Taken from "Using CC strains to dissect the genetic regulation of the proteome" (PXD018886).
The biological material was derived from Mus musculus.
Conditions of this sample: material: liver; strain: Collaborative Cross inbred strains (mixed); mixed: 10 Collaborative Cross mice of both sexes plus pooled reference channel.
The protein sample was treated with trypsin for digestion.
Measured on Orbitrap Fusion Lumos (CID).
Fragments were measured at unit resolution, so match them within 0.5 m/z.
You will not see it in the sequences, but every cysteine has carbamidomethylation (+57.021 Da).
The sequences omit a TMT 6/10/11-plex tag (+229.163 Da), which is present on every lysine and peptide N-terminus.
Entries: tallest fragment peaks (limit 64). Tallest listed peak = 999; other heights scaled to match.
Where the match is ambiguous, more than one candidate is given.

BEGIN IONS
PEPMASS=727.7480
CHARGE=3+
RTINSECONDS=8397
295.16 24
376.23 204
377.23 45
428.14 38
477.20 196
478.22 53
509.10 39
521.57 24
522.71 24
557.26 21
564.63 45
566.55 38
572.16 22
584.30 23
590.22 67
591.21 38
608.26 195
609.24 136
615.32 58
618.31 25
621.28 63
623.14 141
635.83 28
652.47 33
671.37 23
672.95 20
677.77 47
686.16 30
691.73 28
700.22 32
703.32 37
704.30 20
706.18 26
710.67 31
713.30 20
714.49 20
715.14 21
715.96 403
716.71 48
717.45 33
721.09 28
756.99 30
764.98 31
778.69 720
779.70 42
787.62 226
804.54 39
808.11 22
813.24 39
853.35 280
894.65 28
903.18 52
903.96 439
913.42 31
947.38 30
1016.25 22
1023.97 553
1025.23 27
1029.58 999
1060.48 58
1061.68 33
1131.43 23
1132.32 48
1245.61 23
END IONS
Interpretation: QLLTSLMDIDTLMTK
Assignment confidence: 0.99
Could also be: none found
Intensity explained: 42%
Backbone bonds with an ion: 6 of 14
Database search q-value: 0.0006
Protein match: Tryptophan 2,3-dioxygenase (Tdo2, P48776)
Residues: 309-323
Measured neutral mass: 2180.222 Da
Cleavage: one end was not made by the enzyme
Order taken from the database: Q1-L3, T4-D8, D10-L12
Labelled peaks: y1 at 376.23, y1 M+1 at 377.23, y2 at 477.20, y2 M+1 at 478.22, b3 at 584.30, y3 at 608.26, b9^2 at 623.14, y4-18 at 703.32, y4-18 M+1 at 704.30, b12-18^2 at 778.69, b12^2 at 787.62, b13^2 at 853.35, b14^2 at 903.96, b8 at 1131.43